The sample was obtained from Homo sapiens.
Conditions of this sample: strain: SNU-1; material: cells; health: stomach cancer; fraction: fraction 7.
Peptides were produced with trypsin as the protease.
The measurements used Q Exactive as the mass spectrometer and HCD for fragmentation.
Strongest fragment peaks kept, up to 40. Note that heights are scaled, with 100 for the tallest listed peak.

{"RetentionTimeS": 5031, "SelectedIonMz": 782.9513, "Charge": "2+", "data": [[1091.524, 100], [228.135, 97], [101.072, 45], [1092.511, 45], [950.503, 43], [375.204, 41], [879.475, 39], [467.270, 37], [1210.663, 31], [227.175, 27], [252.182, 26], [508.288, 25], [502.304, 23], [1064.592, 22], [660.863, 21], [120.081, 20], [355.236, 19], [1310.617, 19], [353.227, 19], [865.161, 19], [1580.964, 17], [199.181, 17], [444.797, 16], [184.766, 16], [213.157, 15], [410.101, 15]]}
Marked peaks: 101.072 (imm. Q), 120.081 (imm. F), 199.181 (a2), 227.175 (b2), 353.227 (y3), 355.236 (b3), 467.270 (y4), 502.304 (b4), 660.863 (y12-H2O^2), 879.475 (y8), 950.503 (y9), 1210.663 (y11)
Likeliest peptide: LLQFLAGQQVNPTK(+8)
Confidence: confident
Other possibilities: none
Modifications: a heavy SILAC label on K14; Calculated mass: 1563.8864 Da; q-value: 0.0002; From protein: Checkpoint protein HUS1 (HUS1, O60921); Residues: 237-250; Taxon: Homo sapiens